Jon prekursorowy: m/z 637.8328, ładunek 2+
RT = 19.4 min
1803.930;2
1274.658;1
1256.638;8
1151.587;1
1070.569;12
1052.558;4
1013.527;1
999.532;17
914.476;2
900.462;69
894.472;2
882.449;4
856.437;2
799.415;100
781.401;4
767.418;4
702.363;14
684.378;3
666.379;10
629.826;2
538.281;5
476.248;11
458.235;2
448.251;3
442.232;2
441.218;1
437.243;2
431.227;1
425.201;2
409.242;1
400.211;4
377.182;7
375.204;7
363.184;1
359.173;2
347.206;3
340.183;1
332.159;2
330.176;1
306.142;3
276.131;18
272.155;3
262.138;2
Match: GFAVTPPELTKD - 0.99
Elemental formula: C58H91N13O19
Calculated monoisotopic mass: 1273.6554 Da
Precursor error: -3.4 ppm
Share of listed intensity explained: 86%
Bonds covered: 7 of 11
Precursor neutral mass: 1273.651 Da
Cleavage: one end was not made by the enzyme
Peak assignments:
- y2, 262.138
- b3, 276.131
- int(PEL), 340.183
- a4, 347.206
- y3, 363.184
- b4, 375.204
- y7++, 400.211
- int(TPPE), 425.201
- a5, 448.251
- b5-H2O, 458.235
- b5, 476.248
- int(PPELT), 538.281
- int(PPELTK), 666.379
- y6, 702.363
- y7-H2O, 781.401
- y7, 799.415
- y8-H2O, 882.449
- b9-H2O, 894.472
- y8, 900.462
- y9, 999.532
- b10, 1013.527
- y10-H2O, 1052.558
- y10, 1070.569
- precursor, 1274.658

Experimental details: Protease: trypsin. Mass spectrometer used: timsTOF Pro.